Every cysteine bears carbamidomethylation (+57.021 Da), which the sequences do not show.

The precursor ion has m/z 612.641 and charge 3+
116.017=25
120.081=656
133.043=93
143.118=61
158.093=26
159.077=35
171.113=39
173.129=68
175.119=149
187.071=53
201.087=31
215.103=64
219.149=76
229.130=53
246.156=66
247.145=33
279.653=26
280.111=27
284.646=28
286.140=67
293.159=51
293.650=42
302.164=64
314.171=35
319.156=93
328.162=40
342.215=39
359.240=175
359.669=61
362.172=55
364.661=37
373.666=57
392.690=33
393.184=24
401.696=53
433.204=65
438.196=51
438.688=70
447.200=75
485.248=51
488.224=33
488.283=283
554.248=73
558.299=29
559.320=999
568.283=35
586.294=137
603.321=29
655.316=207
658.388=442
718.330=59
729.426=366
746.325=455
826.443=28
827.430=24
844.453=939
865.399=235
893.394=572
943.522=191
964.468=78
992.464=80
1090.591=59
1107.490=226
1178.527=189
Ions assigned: 175.119 y1 +R, 246.156 y2 +A, 359.240 y3 +L, 488.283 y4 +E, 559.320 y5 +A, 658.388 y6 +V, 729.426 y7 +A, 844.453 y8 +D, 943.522 y9 +V, 1090.591 y10 +F, 485.248 b4, 586.294 b5 +T, 293.650 b5(2+), 746.325 b6 +C, 373.666 b6(2+), 893.394 b7 +F, 447.200 b7(2+), 992.464 b8 +V, 1107.490 b9 +D, 554.248 b9(2+), 1178.527 b10 +A, 158.093 y1-17, 229.130 y2-17, 342.215 y3-17, 826.443 y8-18, 827.430 y8-17, 120.081 b2-17(2+), 568.283 b5-18, 284.646 b5-18(2+), 364.661 b6-18(2+), 438.196 b7-18(2+), 438.688 b7-17(2+), 488.224 b8-17(2+), 558.299 a5, 718.330 a6, 865.399 a7, 964.468 a8, 143.118 internal AV-28, 159.077 internal DA-28, 171.113 internal AV, 187.071 internal DA, 201.087 internal AE, 215.103 internal VD, 219.149 internal FV-28, 247.145 internal FV, 286.140 internal VDA, 314.171 internal AEL, 362.172 internal FVD, 133.043 immonium C(cam)
Top hit: VRN[+0.9840]NTCFVDAVAELAR
Probability correct: 0.55
Also possible: VRNN[+0.9840]TCFVDAVAELAR (prob. 0.45)
Localization is not certain.
Protein match: Protein-arginine deiminase type-3 (PADI3, Q9ULW8); Precursor neutral mass: 1834.901 Da

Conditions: Sample origin: Homo sapiens. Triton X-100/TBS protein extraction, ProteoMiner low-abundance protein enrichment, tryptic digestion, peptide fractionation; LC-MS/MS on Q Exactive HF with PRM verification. Conditions of this sample: material: bladder tissue; method: LC-MS/MS, Q Exactive HF. Digestion was done with trypsin. For these spectra the fragmentation method was HCD.